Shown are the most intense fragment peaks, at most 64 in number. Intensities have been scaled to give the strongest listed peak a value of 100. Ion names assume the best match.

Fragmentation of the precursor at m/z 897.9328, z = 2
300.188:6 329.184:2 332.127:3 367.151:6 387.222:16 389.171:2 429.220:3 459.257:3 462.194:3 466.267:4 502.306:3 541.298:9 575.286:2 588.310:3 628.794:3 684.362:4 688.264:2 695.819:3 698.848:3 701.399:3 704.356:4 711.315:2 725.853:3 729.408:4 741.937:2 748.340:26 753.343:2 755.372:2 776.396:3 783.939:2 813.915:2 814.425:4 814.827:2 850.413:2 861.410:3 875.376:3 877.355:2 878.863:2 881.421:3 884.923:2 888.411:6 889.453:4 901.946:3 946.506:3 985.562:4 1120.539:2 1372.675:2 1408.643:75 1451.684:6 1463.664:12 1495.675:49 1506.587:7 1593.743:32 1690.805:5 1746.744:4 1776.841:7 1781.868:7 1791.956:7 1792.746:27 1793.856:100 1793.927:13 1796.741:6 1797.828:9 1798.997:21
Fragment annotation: 588.31 y5 | 701.40 y6 | 1408.64 y12 | 1495.68 y13 | 748.34 y13++ | 300.19 b3 | 387.22 b4 | 541.30 b6 | 704.36 b7 | 684.36 y6-NH3 | 695.82 y12-H2O++ | 1690.81 y15-NH3 | 466.27 b5-H2O
Likeliest peptide: SIVSPGYGW(+31.99)DLGELNR
P(correct): 0.40

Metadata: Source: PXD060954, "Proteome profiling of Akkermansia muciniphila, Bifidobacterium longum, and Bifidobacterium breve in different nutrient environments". Species of origin: Akkermansia muciniphila ATCC BAA-835. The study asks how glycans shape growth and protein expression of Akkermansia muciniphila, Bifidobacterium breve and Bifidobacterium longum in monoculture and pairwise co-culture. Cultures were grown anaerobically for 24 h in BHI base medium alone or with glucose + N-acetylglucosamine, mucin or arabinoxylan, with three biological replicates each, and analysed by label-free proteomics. Sample conditions: strain: ATCC BAA-835; treatment: monoculture; medium: BHI base medium; material: cell pellet; time: 24 h. Protease for the digest: trypsin. The experiment used timsTOF Pro as its mass spectrometer.